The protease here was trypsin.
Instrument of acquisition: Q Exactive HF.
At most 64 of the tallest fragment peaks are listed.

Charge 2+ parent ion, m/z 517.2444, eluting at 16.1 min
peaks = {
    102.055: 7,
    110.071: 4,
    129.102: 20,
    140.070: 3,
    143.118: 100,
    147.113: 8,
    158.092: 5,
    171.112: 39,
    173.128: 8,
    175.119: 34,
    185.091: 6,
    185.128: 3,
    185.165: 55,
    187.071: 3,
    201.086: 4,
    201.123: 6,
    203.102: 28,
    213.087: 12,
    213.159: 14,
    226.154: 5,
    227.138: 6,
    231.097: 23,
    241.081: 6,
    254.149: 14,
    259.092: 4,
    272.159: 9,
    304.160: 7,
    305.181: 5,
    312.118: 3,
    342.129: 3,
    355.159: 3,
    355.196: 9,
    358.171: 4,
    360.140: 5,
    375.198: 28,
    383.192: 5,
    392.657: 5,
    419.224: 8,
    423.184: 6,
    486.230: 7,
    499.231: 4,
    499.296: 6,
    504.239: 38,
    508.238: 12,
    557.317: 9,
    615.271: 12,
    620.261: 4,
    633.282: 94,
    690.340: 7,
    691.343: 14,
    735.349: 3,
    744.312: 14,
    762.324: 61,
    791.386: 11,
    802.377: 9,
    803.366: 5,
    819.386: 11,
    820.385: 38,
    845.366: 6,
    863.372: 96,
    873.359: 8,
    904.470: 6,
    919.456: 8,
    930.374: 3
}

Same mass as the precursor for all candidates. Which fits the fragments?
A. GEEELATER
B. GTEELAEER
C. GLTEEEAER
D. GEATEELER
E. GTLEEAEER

Best fit: C
The number of matched b and y ions is 3 for A, 3 for B, 9 for C, 3 for D and 6 for E.

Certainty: very high, 99%
Assigned peaks:
143.118,a2+
863.372,y7+
633.282,y5+
762.324,y6+
171.112,b2+
504.239,y4+
175.119,y1+
203.102,int(TE-CO)
375.198,y3+
231.097,int(TE)
254.149,b3-H2O+
744.312,y6-H2O+
615.271,y5-H2O+
508.238,prec-H2O++
213.087,int(TE-H2O)
272.159,b3+
304.160,y2+
486.230,y4-H2O+
102.055,immonium E
845.366,y7-H2O+
423.184,y7-H2O++
241.081,int(EE-H2O)
383.192,b4-H2O+
360.140,int(TEE)
158.092,y1-NH3+
259.092,int(EE)
358.171,y3-NH3+
201.086,int(EA)
342.129,int(TEE-H2O)